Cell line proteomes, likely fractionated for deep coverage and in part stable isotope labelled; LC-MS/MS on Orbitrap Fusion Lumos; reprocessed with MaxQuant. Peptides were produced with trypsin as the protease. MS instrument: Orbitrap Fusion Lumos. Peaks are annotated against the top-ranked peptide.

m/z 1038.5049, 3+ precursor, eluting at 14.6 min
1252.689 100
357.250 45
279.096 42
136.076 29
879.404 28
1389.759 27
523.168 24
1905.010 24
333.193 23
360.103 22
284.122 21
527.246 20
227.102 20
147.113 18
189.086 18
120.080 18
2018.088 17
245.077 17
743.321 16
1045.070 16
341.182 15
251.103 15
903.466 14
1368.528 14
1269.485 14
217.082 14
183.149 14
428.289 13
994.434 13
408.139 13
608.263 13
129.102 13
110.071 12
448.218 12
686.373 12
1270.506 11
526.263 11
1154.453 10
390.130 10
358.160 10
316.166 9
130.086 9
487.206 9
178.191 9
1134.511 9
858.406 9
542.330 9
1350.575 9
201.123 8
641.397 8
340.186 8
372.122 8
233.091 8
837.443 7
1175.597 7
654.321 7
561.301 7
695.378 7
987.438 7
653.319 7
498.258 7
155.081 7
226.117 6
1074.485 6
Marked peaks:
- 110.07: H immonium
- 129.10: y1-H2O
- 130.09: y1-NH3
- 136.08: Y immonium
- 147.11: y1
- 189.09: internal DT-CO
- 217.08: internal DT
- 226.12: internal PQ
- 245.08: internal DE
- 251.10: a2
- 279.10: b2
- 316.17: internal MAI
- 357.25: y3
- 358.16: internal EDL
- 360.10: internal DED
- 390.13: b3-H2O
- 408.14: b3
- 428.29: y4
- 487.21: internal EDLE
- 523.17: b4
- 542.33: y5
- 641.40: y6
- 686.37: y13-H2O++
- 695.38: y13++
- 903.47: y17++
- 1045.07: y20++
- 1252.69: y12
- 1389.76: y13
- 1905.01: y18
- 2018.09: y19
Best hit: YDEDLEEMAIVSDTIHPQASVEVNAPLK (99%)
Modified residues: none
Elemental formula: C135H213N33O49S
Error: +0.6 ppm
Intensity explained: 59%
Cleavages seen: 14 of 27
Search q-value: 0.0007
Order not shown by the fragments: Y1-D2, L5-M8, S12-I15, P17-E22, P26-L27